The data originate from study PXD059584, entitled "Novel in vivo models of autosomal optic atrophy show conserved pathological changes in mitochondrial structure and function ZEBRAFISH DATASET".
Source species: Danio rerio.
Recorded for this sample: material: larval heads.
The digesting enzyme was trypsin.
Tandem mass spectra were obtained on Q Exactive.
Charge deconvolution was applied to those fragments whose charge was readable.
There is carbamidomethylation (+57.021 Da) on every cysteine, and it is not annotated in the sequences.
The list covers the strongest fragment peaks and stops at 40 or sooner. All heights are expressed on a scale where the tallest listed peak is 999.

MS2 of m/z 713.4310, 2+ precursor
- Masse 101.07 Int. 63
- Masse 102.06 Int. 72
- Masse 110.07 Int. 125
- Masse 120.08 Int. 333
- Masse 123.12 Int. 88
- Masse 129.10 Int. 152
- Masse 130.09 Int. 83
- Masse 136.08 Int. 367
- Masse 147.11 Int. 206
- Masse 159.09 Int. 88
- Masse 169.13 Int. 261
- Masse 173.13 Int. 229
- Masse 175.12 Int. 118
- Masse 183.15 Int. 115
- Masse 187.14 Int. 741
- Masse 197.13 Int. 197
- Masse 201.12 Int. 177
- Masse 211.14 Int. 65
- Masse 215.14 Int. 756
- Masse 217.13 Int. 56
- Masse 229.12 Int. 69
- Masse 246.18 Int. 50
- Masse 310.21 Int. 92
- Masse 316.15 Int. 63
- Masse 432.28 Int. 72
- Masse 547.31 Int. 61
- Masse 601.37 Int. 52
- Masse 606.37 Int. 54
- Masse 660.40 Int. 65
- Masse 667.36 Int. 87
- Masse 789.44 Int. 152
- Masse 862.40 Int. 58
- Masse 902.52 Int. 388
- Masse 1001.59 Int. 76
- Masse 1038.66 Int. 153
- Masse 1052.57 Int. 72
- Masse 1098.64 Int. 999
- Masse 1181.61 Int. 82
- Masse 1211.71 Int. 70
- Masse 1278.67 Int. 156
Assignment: TILPVLELDVSVK
Confidence: 0.99
Modifications: none | Precursor error: -1.1 ppm | Cleavages seen: 10 of 12 | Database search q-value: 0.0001 | Protein match: Titin isoform X1 (ttn.1, A0AC58GHJ4) | Protein's organism: Danio rerio | Neutral mass: 1424.847 Da | Residues whose order the peaks leave open: T1-I2, V10-S11
Peak annotations: E immonium 102.06 | y(1)-H2O 129.10 | y(1)-NH3 130.09 | y(1) 147.11 | internal LP-CO 183.15 | a(2) 187.14 | b(2)-H2O 197.13 | internal LD-CO 201.12 | internal LP 211.14 | b(2) 215.14 | internal LD 229.12 | y(2) 246.18 | b(3)-H2O 310.21 | y(4) 432.28 | y(5) 547.31 | y(11)++ 606.37 | y(6) 660.40 | internal PVLELD 667.36 | y(7) 789.44 | y(8) 902.52 | y(9) 1001.59 | y(10) 1098.64